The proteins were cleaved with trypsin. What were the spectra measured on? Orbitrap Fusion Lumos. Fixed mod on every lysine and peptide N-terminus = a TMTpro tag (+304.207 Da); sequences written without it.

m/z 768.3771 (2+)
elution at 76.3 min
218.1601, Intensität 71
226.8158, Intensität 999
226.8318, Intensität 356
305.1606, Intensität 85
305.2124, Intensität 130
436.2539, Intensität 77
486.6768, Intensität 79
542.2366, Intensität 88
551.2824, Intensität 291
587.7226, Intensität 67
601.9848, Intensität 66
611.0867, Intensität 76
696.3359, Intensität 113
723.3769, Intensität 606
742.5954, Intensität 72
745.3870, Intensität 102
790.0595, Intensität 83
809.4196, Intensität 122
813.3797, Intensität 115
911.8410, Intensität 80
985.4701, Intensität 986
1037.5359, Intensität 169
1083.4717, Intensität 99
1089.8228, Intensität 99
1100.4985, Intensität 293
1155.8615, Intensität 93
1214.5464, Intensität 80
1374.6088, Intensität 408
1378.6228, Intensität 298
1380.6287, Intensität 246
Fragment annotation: y6 = 723.3769, y8 = 985.4701, y9 = 1100.4985, b1 = 436.2539, b2 = 551.2824, b4 = 813.3797, y2-NH3 = 305.1606, y9-NH3 2+ = 542.2366, b7-H2O = 1083.4717, intact tag = 305.2124
Peptide: MN[Deamidated]FDSNSLFR (80%); or another sequence or form (20%)